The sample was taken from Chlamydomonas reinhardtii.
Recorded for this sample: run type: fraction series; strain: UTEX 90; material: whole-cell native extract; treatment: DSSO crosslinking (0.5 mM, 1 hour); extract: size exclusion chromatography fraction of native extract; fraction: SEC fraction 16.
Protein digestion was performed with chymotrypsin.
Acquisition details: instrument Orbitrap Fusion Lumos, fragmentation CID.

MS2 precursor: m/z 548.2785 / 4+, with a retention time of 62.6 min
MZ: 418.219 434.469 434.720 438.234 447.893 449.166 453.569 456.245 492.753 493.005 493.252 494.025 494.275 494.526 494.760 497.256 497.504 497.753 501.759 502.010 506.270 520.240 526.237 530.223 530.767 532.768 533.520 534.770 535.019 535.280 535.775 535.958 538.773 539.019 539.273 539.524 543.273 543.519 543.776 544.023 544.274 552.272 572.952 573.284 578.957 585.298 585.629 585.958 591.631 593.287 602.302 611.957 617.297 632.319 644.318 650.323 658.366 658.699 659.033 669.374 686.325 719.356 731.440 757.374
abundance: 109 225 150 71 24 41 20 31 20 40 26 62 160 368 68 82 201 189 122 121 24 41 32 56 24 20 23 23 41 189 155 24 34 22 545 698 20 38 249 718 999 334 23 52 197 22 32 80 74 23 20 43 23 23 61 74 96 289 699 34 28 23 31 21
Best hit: QIVDGRFRDDRWIDGRW, probability 0.99
PTMs: none
Elemental formula: C97H144N32O27
Error: -1.4 ppm
Share of listed intensity explained: 40%
Bonds covered: 7 of 16
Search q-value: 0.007
Neutral mass: 2189.085 Da
Order taken from the database: Q1-I2, G5-D9, W12-D14, G15-W17
Peak annotations: 544.274 = parent-NH3^4 13C, 544.023 = parent-NH3^4, 552.272 = y8^2, 543.776 = parent-H2O^4, 578.957 = y13^3, 535.280 = b9-H2O^2, 535.775 = b9-NH3^2, 418.219 = y3, 591.631 = b14^3, 650.323 = y15^3, 438.234 = b4-H2O, 494.760 = y7^2, 456.245 = b4, 617.297 = y14^3, 593.287 = b10-NH3^2, 453.569 = b11^3